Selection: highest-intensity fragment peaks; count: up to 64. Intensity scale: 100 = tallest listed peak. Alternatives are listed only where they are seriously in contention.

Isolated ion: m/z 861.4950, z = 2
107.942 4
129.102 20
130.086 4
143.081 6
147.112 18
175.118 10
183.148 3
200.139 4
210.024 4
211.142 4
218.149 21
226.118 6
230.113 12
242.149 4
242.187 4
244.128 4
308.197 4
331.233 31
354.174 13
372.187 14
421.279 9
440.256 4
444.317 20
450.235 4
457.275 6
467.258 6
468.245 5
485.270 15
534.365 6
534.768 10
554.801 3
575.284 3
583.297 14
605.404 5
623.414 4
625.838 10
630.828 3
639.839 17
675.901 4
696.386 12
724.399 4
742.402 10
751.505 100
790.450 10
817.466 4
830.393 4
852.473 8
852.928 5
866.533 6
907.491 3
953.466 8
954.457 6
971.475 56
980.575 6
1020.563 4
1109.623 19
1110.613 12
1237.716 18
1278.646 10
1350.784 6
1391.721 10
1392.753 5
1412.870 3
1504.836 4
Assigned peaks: 147.11: y1; 218.15: y2; 331.23: y3; 444.32: y4; 751.51: y7; 866.53: y8; 980.58: y9; 1109.62: y10; 1237.72: y11; 1350.78: y12; 675.90: y12^2; 790.45: y14^2; 143.08: b2; 244.13: b3; 372.19: b4; 485.27: b5; 742.40: b7; 971.48: b9; 534.77: b10^2; 583.30: b11^2; 639.84: b12^2; 696.39: b13^2; 1504.84: b14; 129.10: y1-H2O; 130.09: y1-NH3; 200.14: y2-H2O; 817.47: y15-NH3^2; 226.12: b3-H2O; 354.17: b4-H2O; 467.26: b5-H2O; 468.25: b5-NH3; 724.40: b7-H2O; 953.47: b9-H2O; 954.46: b9-NH3; 630.83: b12-H2O^2; 457.28: a5; 183.15: internal PI-CO; 211.14: internal PI; 230.11: internal TQ; 242.15: internal QL; 242.19: internal LK; 308.20: internal PPI; 421.28: internal PPII; 534.37: internal PPIIL; 605.40: internal PPIILA
Match: AATQLKENDPPIILAK - 0.99
Chemical formula: C77H132N20O24; Precursor error: +1.8 ppm; Order taken from the database: none

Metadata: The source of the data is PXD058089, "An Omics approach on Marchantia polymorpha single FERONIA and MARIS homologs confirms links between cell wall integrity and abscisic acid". Species of origin: Marchantia polymorpha. Recorded for this sample: run type: fraction series; material: thallus with rhizoids; pooled conditions: Tak-1, Tak-2, Mpfer-1, Mpmri-1; extract: strong cation exchange fractionation; fraction: SCX fraction 7. Proteolytic enzyme: trypsin. Data were collected with HCD fragmentation on Q Exactive Plus.